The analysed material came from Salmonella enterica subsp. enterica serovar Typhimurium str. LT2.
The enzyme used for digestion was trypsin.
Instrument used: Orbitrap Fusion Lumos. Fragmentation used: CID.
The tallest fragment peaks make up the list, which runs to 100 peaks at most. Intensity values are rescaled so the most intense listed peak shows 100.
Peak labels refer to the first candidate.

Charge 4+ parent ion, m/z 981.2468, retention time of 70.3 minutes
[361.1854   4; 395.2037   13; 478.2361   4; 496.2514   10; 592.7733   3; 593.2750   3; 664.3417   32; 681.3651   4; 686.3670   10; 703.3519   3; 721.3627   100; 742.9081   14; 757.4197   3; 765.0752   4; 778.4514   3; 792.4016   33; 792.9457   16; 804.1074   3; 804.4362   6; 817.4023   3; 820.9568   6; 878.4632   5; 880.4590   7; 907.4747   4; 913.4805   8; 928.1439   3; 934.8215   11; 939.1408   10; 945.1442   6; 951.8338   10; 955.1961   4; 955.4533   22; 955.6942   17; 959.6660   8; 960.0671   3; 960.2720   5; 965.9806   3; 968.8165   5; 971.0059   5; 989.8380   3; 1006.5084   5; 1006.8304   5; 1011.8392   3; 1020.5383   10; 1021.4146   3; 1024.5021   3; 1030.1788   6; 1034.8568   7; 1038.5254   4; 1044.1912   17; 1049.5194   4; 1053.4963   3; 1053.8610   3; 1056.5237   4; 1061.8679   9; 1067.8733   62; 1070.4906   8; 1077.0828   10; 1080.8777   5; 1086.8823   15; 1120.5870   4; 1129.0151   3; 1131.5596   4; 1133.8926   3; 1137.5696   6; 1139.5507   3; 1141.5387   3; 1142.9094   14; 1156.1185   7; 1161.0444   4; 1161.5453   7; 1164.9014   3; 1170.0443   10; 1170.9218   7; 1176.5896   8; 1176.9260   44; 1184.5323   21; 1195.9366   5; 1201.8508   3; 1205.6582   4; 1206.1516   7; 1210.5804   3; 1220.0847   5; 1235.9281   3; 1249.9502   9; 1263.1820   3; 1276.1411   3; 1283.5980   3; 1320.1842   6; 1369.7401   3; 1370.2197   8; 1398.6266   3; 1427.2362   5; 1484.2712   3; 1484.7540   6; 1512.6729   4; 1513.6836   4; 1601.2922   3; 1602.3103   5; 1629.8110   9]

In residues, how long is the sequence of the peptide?
Number of residues: 38.

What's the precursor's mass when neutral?
By the relation M = (m/z − 1.00728) × 4, M is 3920.958 Da.

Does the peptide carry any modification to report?
The answer is no.

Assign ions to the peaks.
395.2037 = y_3; 496.2514 = y_4; 664.3417 = y_6; 721.3627 = y_7; 361.1854 = y_7++; 792.4016 = y_8; 955.4533 = y_9; 478.2361 = y_9++; 1070.4906 = y_10; 1184.5323 = y_11; 592.7733 = y_11++; 1283.5980 = y_12; 1398.6266 = y_13; 1512.6729 = y_14; 1141.5387 = y_22++; 1170.0443 = y_23++; 1276.1411 = y_25++; 686.3670 = b_13++; 742.9081 = b_14++; 820.9568 = b_16++; 878.4632 = b_17++; 971.0059 = b_19++; 1020.5383 = b_20++; 1077.0828 = b_21++; 1120.5870 = b_22++; 1156.1185 = b_23++; 1205.6582 = b_24++; 804.1074 = b_24+++; 1320.1842 = b_26++; 880.4590 = b_26+++; 913.4805 = b_27+++; 1484.2712 = b_29++; 989.8380 = b_29+++; 1044.1912 = b_30+++; 1601.2922 = b_31++; 1067.8733 = b_31+++; 1629.8110 = b_32++; 1086.8823 = b_32+++; 1142.9094 = b_34+++; 1176.5896 = b_35+++; 1249.9502 = b_37+++; 703.3519 = y_7-H2O; 1161.0444 = y_23-H2O++; 1161.5453 = y_23-NH3++; 1210.5804 = y_24-H2O++; 593.2750 = y_11++ isotope; 804.4362 = b_24+++ isotope; 1206.1516 = b_24++ isotope; 1513.6836 = y_14 isotope

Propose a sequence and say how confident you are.
AKLTGDYLHTSAIIVGDGQVLSAVNDVNDYAGPATGYR
Certainty: firm, 99%

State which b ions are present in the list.
b13, b14, b16, b17, b19, b20, b21, b22, b23, b24, b26, b27, b29, b30, b31, b32, b34, b35 and b37.

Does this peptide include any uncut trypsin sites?
Cleavage was missed after K2, for a total of 1.

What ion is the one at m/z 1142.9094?
The peak at m/z 1142.9094 comes from b_34+++, that is, the first 34 residues (AKLTGDYLHTSAIIVGDGQVLSAVNDVNDYAGPA), charge 3+.

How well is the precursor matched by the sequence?
The expected m/z is 981.2459, making the error +0.9 ppm.